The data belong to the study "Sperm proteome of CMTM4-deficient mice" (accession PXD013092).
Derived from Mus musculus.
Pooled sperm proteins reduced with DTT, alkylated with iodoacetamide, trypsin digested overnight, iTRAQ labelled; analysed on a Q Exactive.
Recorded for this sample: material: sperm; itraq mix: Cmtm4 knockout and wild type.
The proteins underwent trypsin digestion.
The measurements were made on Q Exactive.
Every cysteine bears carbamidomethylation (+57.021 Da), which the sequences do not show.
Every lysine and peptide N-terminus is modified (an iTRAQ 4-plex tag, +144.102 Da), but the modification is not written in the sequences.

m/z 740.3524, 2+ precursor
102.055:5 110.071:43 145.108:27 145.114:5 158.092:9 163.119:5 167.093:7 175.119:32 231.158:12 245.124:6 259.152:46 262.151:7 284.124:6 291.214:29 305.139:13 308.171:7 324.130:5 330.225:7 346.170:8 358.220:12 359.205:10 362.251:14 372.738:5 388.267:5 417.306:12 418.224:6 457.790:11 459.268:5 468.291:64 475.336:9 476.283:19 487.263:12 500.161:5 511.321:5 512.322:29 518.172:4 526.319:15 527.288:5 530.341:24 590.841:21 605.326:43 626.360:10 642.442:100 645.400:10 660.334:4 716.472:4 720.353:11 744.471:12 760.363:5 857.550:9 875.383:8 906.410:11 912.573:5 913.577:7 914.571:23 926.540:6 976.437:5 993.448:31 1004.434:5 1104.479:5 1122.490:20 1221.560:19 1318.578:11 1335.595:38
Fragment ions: 175.119 -> y1 | 262.151 -> y2 | 476.283 -> y4 | 605.326 -> y5 | 720.353 -> y6 | 906.410 -> y8 | 993.448 -> y9 | 1122.490 -> y10 | 1221.560 -> y11 | 259.152 -> b1 | 358.220 -> b2 | 487.263 -> b3 | 760.363 -> b6 | 875.383 -> b7 | 1004.434 -> b8 | 158.092 -> y1-NH3 | 245.124 -> y2-NH3 | 346.170 -> y3-NH3 | 1104.479 -> y10-H2O | 231.158 -> a1 | 330.225 -> a2 | 459.268 -> a3 | 976.437 -> a8 | 102.055 -> imm E | 145.108 -> intact tag
Putative IDs:
  NVESGEDELTSR, probability 0.99
Mods: only the fixed ones; Bonds covered: 9 of 11; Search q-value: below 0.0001; Source protein: Serine/threonine-protein phosphatase PGAM5, mitochondrial (Pgam5, Q8BX10); Protein positions: 76-87; Residues whose order the peaks leave open: G5-E6, L9-T10